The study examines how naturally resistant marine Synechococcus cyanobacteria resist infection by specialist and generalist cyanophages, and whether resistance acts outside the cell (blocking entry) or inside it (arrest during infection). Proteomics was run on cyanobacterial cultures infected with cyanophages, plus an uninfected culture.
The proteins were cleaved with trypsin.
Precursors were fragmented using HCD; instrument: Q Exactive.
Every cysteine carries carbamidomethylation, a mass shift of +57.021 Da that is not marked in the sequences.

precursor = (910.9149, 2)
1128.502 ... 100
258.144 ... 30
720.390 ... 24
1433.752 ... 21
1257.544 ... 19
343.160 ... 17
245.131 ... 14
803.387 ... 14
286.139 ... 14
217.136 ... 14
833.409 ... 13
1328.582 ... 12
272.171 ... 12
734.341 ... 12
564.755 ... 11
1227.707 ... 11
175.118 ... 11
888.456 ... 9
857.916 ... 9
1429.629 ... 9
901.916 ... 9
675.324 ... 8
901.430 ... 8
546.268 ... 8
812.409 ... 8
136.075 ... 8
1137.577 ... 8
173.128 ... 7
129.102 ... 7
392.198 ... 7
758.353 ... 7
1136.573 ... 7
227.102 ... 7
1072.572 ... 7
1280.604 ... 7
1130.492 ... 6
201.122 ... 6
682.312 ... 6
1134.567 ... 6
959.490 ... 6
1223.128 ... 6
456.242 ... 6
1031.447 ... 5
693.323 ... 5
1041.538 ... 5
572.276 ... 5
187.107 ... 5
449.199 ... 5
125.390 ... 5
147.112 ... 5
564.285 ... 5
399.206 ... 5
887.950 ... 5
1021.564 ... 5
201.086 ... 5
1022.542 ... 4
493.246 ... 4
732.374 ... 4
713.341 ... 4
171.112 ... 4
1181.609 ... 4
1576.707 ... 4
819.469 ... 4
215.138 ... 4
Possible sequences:
1) MLFTAEPGSEWGNEPR 0.99
PTMs: none; Theoretical neutral mass: 1819.8199 Da; Precursor error: -2.6 ppm; Bond coverage: 10 of 15; Cleavage: one end was not made by the enzyme; Order not fixed by the main ion series: M1-L2, G8-E10, G12-E14
Fragment assignments:
  175.12 y(1)
  201.09 int. AE
  217.14 a(2)
  227.10 int. EP
  245.13 b(2)
  272.17 y(2)
  392.20 b(3)
  449.20 int. FTAE
  493.25 b(4)
  546.27 b(5)-H2O
  564.29 b(5)
  564.76 y(10)++
  572.28 y(5)
  693.32 b(6)
  758.35 y(6)
  901.92 prec-H2O++
  1031.45 y(9)
  1128.50 y(10)
  1257.54 y(11)
  1328.58 y(12)
  1429.63 y(13)
  1576.71 y(14)